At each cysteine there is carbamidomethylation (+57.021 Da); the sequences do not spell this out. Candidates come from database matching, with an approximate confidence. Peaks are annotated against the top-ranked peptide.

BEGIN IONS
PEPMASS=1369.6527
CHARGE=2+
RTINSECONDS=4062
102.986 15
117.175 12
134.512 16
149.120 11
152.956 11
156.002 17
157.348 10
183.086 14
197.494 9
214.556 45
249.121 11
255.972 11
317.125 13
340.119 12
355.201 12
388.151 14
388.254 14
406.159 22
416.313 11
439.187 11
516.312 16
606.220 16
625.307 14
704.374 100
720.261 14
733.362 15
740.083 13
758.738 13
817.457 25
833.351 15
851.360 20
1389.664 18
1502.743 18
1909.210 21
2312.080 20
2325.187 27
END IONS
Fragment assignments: a2+ 249.12, int. GMQ 317.13, b3-H2O+ 388.15, y3+ 388.25, b3+ 406.16, y4+ 516.31, b5-H2O+ 606.22, y6+ 704.37, b6-H2O+ 720.26, y7+ 817.46, b7-H2O+ 833.35, b7+ 851.36, y12+ 1389.66, y13+ 1502.74
Candidate sequences:
1) EFEMSNLQSK(+42.01)IEDEQALGMQLQK (90%)
Molecular formula: C116H188N30O42S2; Matched intensity: 48%; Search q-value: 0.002; Measured neutral mass: 2737.291 Da; Residues the ladder does not order: E1-E3, M4-L7, Q8-K10, E12-A16, G18-M19, L21-K23

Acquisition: Sample origin: Mus musculus. Digestion protease: trypsin. Tandem mass spectra were obtained on Q Exactive.